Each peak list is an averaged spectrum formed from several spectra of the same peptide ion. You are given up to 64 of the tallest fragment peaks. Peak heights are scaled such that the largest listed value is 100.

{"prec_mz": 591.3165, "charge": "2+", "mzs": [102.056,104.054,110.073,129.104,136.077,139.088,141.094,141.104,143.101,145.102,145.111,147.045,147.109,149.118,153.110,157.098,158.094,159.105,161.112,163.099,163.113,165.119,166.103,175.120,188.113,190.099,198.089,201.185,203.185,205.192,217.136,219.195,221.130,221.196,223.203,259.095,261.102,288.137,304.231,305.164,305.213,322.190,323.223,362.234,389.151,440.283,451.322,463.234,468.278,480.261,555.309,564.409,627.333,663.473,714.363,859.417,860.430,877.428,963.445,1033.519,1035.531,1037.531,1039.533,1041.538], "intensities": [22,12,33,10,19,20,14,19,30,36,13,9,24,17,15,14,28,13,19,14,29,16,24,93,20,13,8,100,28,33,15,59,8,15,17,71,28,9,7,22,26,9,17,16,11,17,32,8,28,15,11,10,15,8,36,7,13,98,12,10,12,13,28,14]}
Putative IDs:
  [+304.2054]-YSFGTFR (0.99)
Chemical formula: C49[13C]7H80N13[15N]O14 | From protein: Anaerobic glycerol-3-phosphate dehydrogenase subunit C (glpC, P0A996) | Location: 140-146 | Organism: Escherichia coli
Peak labels:
mz,ion
136.08,imm Y
158.09,y1-NH3
175.12,y1
305.16,y2-NH3
305.21,intact tag
322.19,y2
440.28,a1
463.23,y4-NH3
468.28,b1
480.26,y4
555.31,b2
627.33,y5
714.36,y6

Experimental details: Organism(s): Escherichia coli. Fragmentation method: HCD.